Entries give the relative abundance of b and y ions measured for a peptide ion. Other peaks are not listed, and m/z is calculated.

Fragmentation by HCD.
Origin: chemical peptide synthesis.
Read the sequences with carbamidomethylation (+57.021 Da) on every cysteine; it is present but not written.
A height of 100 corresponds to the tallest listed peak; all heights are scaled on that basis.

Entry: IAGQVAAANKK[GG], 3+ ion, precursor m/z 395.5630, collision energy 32
```
- 185.128,"76" (b2)
- 242.150,"15" (b3)
- 261.156,"35" (y1)
- 370.208,"71" (b4)
- 389.251,"63" (y2)
- 469.277,"46" (b5)
- 503.294,"54" (y3)
- 540.314,"7" (b6)
- 574.331,"83" (y4)
- 645.368,"100" (y5)
- 716.405,"97" (y6)
- 815.473,"37" (y7)
```

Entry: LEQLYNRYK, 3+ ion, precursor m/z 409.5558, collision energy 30
```
- 147.113,"44" (y1)
- 243.134,"39" (b2)
- 310.176,"9" (y2)
- 372.195,"25" (y5^2)
- 428.737,"18" (y6^2)
- 466.277,"8" (y3)
- 492.767,"17" (y7^2)
- 557.288,"74" (y8^2)
- 580.320,"53" (y4)
- 743.383,"100" (y5)
- 856.468,"54" (y6)
```

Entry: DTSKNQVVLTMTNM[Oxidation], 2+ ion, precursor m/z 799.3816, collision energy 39
```
- 166.053,"100" (y1)
- 217.082,"10" (b2)
- 280.096,"66" (y2)
- 381.144,"32" (y3)
- 387.193,"10" (b7^2)
- 432.209,"8" (b4)
- 436.727,"5" (b8^2)
- 512.184,"6" (y4)
- 546.252,"15" (b5)
- 674.310,"25" (b6)
- 773.379,"18" (b7)
- 872.447,"16" (b8)
```

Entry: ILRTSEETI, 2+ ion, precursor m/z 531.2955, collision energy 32
```
- 132.102,"38" (y1)
- 227.175,"4" (b2)
- 233.150,"36" (y2)
- 350.703,"2" (b6^2)
- 383.277,"7" (b3)
- 415.224,"6" (b7^2)
- 465.748,"6" (b8^2)
- 484.324,"3" (b4)
- 571.356,"6" (b5)
- 700.399,"39" (b6)
- 829.441,"100" (b7)
- 835.416,"10" (y7)
- 930.489,"51" (b8)
- 948.500,"7" (y8)
```

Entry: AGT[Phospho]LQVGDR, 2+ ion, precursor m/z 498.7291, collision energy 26
```
- 129.066,"6" (b2)
- 175.119,"10" (y1)
- 287.651,"6" (y5^2)
- 290.146,"3" (y2)
- 310.080,"17" (b3)
- 344.193,"7" (y6^2)
- 347.167,"50" (y3)
- 423.164,"2" (b4)
- 446.236,"71" (y4)
- 551.223,"6" (b5)
- 574.294,"100" (y5)
- 650.291,"2" (b6)
- 687.378,"29" (y6)
- 868.392,"2" (y7)
- 925.414,"1" (y8)
```

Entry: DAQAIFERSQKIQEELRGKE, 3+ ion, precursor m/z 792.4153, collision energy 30
```
- 148.060,"8" (y1)
- 187.071,"31" (b2)
- 315.130,"54" (b3)
- 386.167,"69" (b4)
- 499.251,"12" (b5)
- 551.299,"8" (y9^2)
- 602.362,"15" (y5)
- 615.346,"12" (y10^2)
- 694.370,"19" (b12^2)
- 731.405,"12" (y6)
- 758.399,"4" (b13^2)
- 800.942,"12" (y13^2)
- 860.447,"23" (y7)
- 865.463,"31" (y14^2)
- 931.463,"4" (b8)
- 938.997,"100" (y15^2)
- 988.506,"38" (y8)
- 995.539,"73" (y16^2)
- 1022.035,"8" (b17^2)
- 1031.058,"100" (y17^2)
- 1095.087,"15" (y18^2)
- 1101.590,"19" (y9)
- 1146.554,"8" (b10)
- 1274.649,"8" (b11)
```

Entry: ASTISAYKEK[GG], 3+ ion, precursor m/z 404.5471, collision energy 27
```
- 131.081,"38" (y1^2)
- 159.076,"33" (b2)
- 260.124,"2" (b3)
- 261.156,"7" (y1)
- 341.182,"2" (y4^2)
- 373.208,"2" (b4)
- 376.701,"3" (y5^2)
- 390.198,"8" (y2)
- 476.759,"3" (y7^2)
- 518.293,"21" (y3)
- 531.277,"3" (b6)
- 681.357,"38" (y4)
- 752.394,"25" (y5)
- 839.426,"100" (y6)
- 952.510,"8" (y7)
```

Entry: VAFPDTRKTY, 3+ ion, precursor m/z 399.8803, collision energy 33
```
- 171.113,"14" (b2)
- 182.081,"14" (y1)
- 283.129,"5" (y2)
- 318.181,"1" (b3)
- 334.690,"19" (y5^2)
- 392.203,"3" (y6^2)
- 411.224,"3" (y3)
- 440.730,"100" (y7^2)
- 514.264,"8" (y8^2)
- 567.325,"3" (y4)
- 668.373,"65" (y5)
- 783.400,"45" (y6)
- 880.452,"61" (y7)
```

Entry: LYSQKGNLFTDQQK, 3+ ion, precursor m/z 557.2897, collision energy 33
```
- 147.113,"20" (y1)
- 275.171,"20" (y2)
- 277.155,"43" (b2)
- 310.156,"3" (y5^2)
- 364.187,"3" (b3)
- 383.690,"4" (y6^2)
- 403.230,"28" (y3)
- 452.748,"2" (b8^2)
- 497.254,"1" (y8^2)
- 518.257,"35" (y4)
- 589.812,"50" (y10^2)
- 619.305,"100" (y5)
- 653.841,"5" (y11^2)
- 677.362,"3" (b6)
- 697.357,"80" (y12^2)
- 698.349,"13" (b12^2)
- 766.373,"60" (y6)
- 778.889,"33" (y13^2)
- 791.405,"18" (b7)
- 879.457,"12" (y7)
- 904.489,"11" (b8)
- 993.500,"9" (y8)
- 1050.521,"50" (y9)
- 1178.616,"19" (y10)
```